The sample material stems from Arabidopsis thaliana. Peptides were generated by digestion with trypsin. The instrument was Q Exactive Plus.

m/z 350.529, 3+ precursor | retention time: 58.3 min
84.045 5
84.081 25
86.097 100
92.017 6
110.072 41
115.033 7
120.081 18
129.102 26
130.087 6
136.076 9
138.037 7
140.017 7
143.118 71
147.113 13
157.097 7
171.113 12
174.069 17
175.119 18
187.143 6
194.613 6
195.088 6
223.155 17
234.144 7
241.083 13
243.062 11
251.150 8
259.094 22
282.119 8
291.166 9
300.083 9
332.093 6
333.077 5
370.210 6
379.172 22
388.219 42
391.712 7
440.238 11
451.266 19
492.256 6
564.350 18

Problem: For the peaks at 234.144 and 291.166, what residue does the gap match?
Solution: Here the gap is 57.022, a match for glycine (G) with its residue mass of 57.021.

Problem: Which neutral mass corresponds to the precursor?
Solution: 1048.565 Da. Working: subtract the proton mass 1.00728 from the m/z, then multiply by 3.

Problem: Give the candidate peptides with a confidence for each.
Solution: GLPSGHIPGSK [99%]

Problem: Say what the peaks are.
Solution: 147.11 = y(1); 234.14 = y(2); 291.17 = y(3); 388.22 = y(4); 194.61 = y(4)++; 391.71 = y(8)++; 440.24 = y(9)++; 171.11 = b(2); 129.10 = y(1)-H2O; 130.09 = y(1)-NH3; 370.21 = y(4)-H2O; 143.12 = a(2); 195.09 = GH internal; 223.16 = HI-CO internal; 251.15 = HI internal; 282.12 = SGH internal; 379.17 = PSGH internal; 492.26 = PSGHI internal; 84.08 = imm. K-NH3; 86.10 = imm. L/I; 110.07 = imm. H

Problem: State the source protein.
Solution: Thiosulfate/3-mercaptopyruvate sulfurtransferase 2 (STR2, Q24JL3), residues 249 to 259 (other genes whose proteins hold it: 4).

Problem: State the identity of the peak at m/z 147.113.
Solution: It is y(1) at m/z 147.113: the last residue (K), charge 1+.

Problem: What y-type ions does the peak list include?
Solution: y1, y2, y3, y4, y8 and y9.